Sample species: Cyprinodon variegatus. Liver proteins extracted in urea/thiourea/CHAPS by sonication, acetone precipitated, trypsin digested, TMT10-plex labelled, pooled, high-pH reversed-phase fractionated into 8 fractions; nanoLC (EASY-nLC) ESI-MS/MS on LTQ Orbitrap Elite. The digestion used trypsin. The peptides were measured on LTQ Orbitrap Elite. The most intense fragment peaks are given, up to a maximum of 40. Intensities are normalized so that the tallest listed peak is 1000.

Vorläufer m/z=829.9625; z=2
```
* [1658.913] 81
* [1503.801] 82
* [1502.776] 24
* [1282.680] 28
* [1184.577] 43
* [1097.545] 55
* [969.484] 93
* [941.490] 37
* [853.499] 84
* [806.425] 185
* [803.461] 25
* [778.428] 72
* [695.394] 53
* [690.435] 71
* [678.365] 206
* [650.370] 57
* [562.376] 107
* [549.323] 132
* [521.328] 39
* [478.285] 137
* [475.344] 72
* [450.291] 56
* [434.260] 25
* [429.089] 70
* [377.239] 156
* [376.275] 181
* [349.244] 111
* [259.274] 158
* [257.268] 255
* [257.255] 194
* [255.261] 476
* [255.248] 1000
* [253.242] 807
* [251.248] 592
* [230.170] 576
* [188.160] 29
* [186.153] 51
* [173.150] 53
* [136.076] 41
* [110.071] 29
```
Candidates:
  (tmt)-FTAEQYQSVK(tmt)	99%
Monoisotopic mass: 1657.9081 Da; Bonds covered: 9 of 9; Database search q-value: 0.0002; Species: Cyprinodon variegatus; Precursor neutral mass: 1657.910 Da; Order taken from the database: none
Marked peaks: Imm-Y at 136.076 | cleaved tag at 230.170 | a1 at 349.244 | y1 at 376.275 | b1 at 377.239 | a2 at 450.291 | y2 at 475.344 | b2 at 478.285 | a3 at 521.328 | b3 at 549.323 | y3 at 562.376 | a4 at 650.370 | b4 at 678.365 | y4 at 690.435 | a5 at 778.428 | b5 at 806.425 | y5 at 853.499 | a6 at 941.490 | b6 at 969.484 | b7 at 1097.545 | b8 at 1184.577 | y9 at 1282.680 | parent at 1658.913